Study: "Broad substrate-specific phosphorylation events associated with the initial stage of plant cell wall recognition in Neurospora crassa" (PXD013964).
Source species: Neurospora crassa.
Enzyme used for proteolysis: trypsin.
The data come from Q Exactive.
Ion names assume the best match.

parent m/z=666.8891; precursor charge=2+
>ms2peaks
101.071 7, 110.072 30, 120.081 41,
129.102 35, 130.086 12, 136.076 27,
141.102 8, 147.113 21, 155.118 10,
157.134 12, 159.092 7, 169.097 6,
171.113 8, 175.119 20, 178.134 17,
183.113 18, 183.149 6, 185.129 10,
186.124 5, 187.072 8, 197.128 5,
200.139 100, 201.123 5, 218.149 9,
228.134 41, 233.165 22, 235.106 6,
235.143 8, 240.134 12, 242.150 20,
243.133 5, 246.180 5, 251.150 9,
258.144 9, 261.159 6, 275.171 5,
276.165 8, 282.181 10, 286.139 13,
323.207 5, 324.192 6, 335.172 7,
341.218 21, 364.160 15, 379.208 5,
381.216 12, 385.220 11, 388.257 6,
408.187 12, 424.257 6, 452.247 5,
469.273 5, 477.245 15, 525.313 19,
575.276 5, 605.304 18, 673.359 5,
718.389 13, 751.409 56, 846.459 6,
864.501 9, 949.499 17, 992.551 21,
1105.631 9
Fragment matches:
147.113  y1
275.171  y2
388.257  y3
525.313  y4
751.409  y6
864.501  y7
992.551  y9
1105.631  y10
228.134  b2
341.218  b3
469.273  b5
129.102  y1-H2O
130.086  y1-NH3
258.144  y2-NH3
323.207  b3-H2O
324.192  b3-NH3
381.216  b4-NH3
452.247  b5-NH3
200.139  a2
157.134  AI-CO internal
171.113  LG internal
185.129  AI internal
242.150  LQ internal
251.150  HL internal
282.181  AIP internal
364.160  PEH internal
379.208  HLQ internal
477.245  IPEH internal
605.304  PEHLQ internal
101.071  imm(Q)
110.072  imm(H)
Candidates, best first:
1. NLLGAIPEHLQK	very strong
Modified residues: none; Formula: C60H101N17O17; Calculated mass: 1331.7561 Da; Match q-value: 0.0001; Precursor neutral mass: 1331.764 Da